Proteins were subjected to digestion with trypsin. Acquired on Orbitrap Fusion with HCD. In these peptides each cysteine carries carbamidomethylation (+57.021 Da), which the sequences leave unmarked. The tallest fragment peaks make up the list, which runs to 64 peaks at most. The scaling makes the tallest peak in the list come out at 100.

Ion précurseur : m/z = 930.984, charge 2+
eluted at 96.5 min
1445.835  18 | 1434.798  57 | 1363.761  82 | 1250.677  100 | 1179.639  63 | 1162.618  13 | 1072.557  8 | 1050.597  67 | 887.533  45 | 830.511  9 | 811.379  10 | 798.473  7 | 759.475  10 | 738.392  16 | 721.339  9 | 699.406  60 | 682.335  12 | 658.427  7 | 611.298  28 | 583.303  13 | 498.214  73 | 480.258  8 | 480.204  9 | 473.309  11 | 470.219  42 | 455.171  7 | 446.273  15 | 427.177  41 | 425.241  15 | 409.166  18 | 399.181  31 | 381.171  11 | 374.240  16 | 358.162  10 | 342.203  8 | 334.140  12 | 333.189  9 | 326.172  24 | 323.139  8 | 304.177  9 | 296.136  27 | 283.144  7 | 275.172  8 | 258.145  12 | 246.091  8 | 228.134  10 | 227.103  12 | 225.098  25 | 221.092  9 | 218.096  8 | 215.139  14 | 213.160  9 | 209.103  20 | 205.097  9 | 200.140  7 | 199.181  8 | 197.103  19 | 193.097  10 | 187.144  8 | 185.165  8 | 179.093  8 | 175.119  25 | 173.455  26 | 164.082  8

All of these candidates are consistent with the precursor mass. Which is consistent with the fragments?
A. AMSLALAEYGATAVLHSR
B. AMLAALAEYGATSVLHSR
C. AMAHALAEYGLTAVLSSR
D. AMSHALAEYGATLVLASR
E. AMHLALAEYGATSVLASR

Candidate D, AMSHALAEYGATLVLASR. Matching the b and y ions to the spectrum gives 1 for A, 1 for B, 1 for C, 17 for D and 3 for E.

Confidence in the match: high, 99%
Ions assigned: 175.12 -> y1, 185.17 -> int(LV-CO), 187.14 -> int(TL-CO), 197.10 -> int(SH-CO), 209.10 -> int(HA), 213.16 -> int(LV), 215.14 -> int(TL), 225.10 -> int(SH), 296.14 -> int(SHA), 333.19 -> y3, 399.18 -> a4, 409.17 -> b4-H2O, 427.18 -> b4, 446.27 -> y4, 470.22 -> a5, 480.20 -> b5-H2O, 498.21 -> b5, 583.30 -> a6, 611.30 -> b6, 658.43 -> y6, 682.34 -> b7, 759.48 -> y7, 811.38 -> b8, 830.51 -> y8, 887.53 -> y9, 1050.60 -> y10, 1162.62 -> y11-NH3, 1179.64 -> y11, 1250.68 -> y12, 1363.76 -> y13, 1434.80 -> y14
Probable second peptide in the scan: GYFGEFGGSYVPEVVQK [z=2] - 221.09 -> b2, 275.17 -> y2, 374.24 -> y3, 473.31 -> y4, 699.41 -> y6, 798.47 -> y7